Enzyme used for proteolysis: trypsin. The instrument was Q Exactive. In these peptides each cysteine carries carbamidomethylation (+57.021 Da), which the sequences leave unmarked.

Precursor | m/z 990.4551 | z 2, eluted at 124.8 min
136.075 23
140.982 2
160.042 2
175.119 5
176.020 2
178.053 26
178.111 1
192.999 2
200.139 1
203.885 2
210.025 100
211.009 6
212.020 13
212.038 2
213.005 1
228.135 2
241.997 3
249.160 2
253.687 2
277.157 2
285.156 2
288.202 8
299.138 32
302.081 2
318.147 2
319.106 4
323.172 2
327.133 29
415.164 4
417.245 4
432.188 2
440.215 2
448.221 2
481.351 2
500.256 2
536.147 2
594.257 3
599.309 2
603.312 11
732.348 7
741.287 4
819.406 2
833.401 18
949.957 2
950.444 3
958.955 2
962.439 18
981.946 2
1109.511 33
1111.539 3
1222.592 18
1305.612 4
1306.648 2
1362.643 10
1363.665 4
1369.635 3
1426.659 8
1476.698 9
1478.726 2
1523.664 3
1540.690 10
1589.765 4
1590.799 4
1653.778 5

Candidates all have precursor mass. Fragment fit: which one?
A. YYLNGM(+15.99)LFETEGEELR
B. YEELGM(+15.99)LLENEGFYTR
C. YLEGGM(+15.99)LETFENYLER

YYLNGM(+15.99)LFETEGEELR, choice A. Matching b and y ions: 15 for A, 1 for B and 3 for C.

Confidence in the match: 99%
Fragment annotation:
mz,ion
136.08,Y immonium
175.12,y1
200.14,int(LN-CO)
228.14,int(LN)
285.16,int(LNG)
288.20,y2
299.14,a2
318.15,int(GM(+15.99)L)
319.11,int(NGM(+15.99))
327.13,b2
417.25,y3
432.19,int(LNGM(+15.99))
440.22,b3
448.22,int(YLNG)
594.26,b5-NH3
603.31,y5
732.35,y6
741.29,b6-NH3
833.40,y7
962.44,y8
981.95,prec-NH3(2+)
1109.51,y9
1222.59,y10
1362.64,y12-CH4SO
1369.64,y11
1426.66,y12
1476.70,y13-CH4SO
1523.66,y13-NH3
1540.69,y13
1653.78,y14